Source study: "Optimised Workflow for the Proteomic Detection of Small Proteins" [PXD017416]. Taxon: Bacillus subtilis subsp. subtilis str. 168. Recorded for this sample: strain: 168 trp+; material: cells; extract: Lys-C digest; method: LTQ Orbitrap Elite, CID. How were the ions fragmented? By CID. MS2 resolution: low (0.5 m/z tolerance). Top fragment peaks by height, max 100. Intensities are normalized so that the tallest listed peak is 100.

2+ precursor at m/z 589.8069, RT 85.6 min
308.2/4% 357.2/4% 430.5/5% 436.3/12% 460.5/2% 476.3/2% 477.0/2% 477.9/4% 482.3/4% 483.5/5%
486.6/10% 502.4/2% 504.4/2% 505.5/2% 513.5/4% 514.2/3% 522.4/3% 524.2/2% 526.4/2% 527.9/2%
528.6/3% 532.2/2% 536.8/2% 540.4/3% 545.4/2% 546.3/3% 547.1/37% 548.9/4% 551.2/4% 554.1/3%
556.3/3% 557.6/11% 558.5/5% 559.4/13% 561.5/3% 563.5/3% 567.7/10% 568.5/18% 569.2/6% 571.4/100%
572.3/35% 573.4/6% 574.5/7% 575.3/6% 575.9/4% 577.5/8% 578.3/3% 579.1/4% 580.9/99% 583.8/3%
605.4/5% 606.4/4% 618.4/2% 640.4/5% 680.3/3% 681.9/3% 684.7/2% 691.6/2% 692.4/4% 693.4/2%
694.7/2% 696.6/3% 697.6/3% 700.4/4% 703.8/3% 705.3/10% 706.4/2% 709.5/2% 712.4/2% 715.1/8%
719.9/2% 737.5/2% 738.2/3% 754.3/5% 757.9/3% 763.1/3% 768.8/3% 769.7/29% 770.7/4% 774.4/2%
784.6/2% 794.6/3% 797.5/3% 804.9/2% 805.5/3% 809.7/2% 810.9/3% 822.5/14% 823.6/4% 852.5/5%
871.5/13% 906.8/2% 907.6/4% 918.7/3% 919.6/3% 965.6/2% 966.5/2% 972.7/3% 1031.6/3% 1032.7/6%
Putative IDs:
  (+43.01)-YTPSGGLAELK (confidence 45%)
Fragment ions:
  774.4 y8
  871.5 y9
  436.3 y9²⁺
  486.6 y10²⁺
  308.2 b2
  580.9 precursor-H2O²⁺